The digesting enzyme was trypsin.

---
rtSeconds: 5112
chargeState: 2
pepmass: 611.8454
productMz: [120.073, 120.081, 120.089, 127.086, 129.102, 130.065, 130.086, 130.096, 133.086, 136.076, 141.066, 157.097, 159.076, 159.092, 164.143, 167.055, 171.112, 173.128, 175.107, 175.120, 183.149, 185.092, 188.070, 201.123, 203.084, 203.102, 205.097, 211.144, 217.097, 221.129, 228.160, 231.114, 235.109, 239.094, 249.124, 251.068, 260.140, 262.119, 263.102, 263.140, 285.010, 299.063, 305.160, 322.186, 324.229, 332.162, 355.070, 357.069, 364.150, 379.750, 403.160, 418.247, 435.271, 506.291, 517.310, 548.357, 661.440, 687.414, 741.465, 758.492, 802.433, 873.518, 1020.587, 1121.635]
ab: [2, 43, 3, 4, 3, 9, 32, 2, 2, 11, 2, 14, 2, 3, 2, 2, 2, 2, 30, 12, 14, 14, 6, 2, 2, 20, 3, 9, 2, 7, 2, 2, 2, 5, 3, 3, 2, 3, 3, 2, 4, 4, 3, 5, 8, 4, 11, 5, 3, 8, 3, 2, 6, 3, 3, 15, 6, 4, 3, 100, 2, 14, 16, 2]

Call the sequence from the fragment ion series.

A precursor at m/z 611.8454 with charge 2+ means a neutral mass of 1221.676 Da.

Reading from the C-terminal end, the y series starts at water plus a proton (19.018):
y1 175.120: +156.102 = R
y2 322.186: +147.066 = F
y3 435.271: +113.085 = L/I
y4 548.357: +113.086 = L/I
y5 661.440: +113.083 = L/I
y6 758.492: +97.052 = P
y7 873.518: +115.026 = D
y8 1020.587: +147.069 = F
y9 1121.635: +101.048 = T
From: last y ion; to: whole peptide (MH+); difference: 101.05 = T

matched_peptide = TTFDPILLFR; calculated_mass = 1221.676 Da. The masses do not tell L from I, so that choice is not read from the ladders.

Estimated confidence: near certain, 99%
Fragment assignments: 120.08 immonium F, 175.11 a2, 175.12 y1, 183.15 internal PI-28, 185.09 b2-18, 203.10 b2, 211.14 internal PI, 221.13 internal TF-28, 231.11 internal TF-18, 235.11 internal FD-28, 249.12 internal TF, 263.10 internal FD, 305.16 y2-17, 322.19 y2, 324.23 internal PIL, 332.16 b3-18, 364.15 internal TFD, 379.75 y6^2, 418.25 y3-17, 435.27 y3, 548.36 y4, 661.44 y5, 741.47 y6-17, 758.49 y6, 873.52 y7, 1020.59 y8, 1121.64 y9